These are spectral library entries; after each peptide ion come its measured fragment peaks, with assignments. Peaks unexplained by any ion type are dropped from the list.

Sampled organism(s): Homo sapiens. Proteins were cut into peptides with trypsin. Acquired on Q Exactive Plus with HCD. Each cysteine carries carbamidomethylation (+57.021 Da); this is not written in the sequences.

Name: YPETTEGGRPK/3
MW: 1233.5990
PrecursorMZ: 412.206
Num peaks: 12
102.055 40 imm E
129.102 54 y1-H2O
130.086 15 y1-NH3
136.076 100 imm Y
147.113 15 y1
244.165 9 y2
271.151 9 internal GGR
357.851 10 y10^3+
514.309 41 y5
643.351 16 y6
744.399 14 y7
845.448 18 y8
P(correct): 99%

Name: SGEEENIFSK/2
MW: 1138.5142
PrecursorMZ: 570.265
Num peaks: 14
102.055 88 imm E
117.066 34 a2
120.081 30 imm F
129.102 93 y1-H2O
130.086 100 y1-NH3
145.061 61 b2
147.113 59 y1
234.145 77 y2
274.103 29 b3
381.213 77 y3
494.295 21 y4
608.340 31 y5
737.382 39 y6
866.425 43 y7
P(correct): 99%

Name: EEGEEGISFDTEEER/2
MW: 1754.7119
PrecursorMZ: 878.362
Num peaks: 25
102.055 19 a1
159.077 5 internal EG-CO
175.119 17 y1
187.071 53 internal EG
231.097 13 a2
241.081 25 b2-H2O
259.093 18 b2
298.103 30 b3-H2O
304.160 8 y2
316.114 26 b3
373.135 6 internal GEEG
427.147 9 b4-H2O
433.205 9 y3
562.246 5 y4
613.210 5 b6-H2O
663.295 28 y5
778.325 22 y6
925.383 21 y7
994.414 6 y8-H2O
1012.422 100 y8
1125.501 11 y9
1182.529 40 y10
1293.553 5 y11-H2O
1311.577 20 y11
1497.620 10 y13
P(correct): 99%